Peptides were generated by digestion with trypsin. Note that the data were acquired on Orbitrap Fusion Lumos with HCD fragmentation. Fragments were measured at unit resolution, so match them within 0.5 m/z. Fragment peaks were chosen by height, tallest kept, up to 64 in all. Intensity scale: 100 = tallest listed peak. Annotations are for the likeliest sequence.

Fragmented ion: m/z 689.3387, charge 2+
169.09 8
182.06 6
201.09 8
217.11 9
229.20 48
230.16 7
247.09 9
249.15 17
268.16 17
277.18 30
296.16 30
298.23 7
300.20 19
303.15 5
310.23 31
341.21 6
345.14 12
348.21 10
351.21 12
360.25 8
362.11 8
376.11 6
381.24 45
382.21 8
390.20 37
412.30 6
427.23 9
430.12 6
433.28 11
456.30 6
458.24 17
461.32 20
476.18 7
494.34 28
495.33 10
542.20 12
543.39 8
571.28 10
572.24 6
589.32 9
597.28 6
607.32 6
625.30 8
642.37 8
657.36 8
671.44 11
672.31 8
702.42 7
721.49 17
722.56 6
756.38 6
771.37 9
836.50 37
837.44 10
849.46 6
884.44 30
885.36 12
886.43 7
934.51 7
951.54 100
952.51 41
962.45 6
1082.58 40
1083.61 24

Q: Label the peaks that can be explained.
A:
ion	m/z
y_2 +YK	310.23
y_3 +A	381.24
y_4 +L	494.34
y_5 +L	607.32
y_6 +N	721.49
y_7 +D	836.50
y_8 +D	951.54
y_9 +M	1082.58
b_3 +(-17.03)-QAI	296.16
b_4 +M	427.23
b_5 +D	542.20
b_6 +D	657.36
b_7 +N	771.37
b_8 +L	884.44
y_8-17	934.51
a_3	268.16
y_5-18 or y_10-18^2	589.32
y_3+i	382.21
y_4+i	495.33
y_6+i	722.56
y_7+i	837.44
b_8+i	885.36
y_8+i	952.51
y_9+i	1083.61

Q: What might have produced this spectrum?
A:
  (-17.03)-QAIMDDNLLAYK | secure, 99%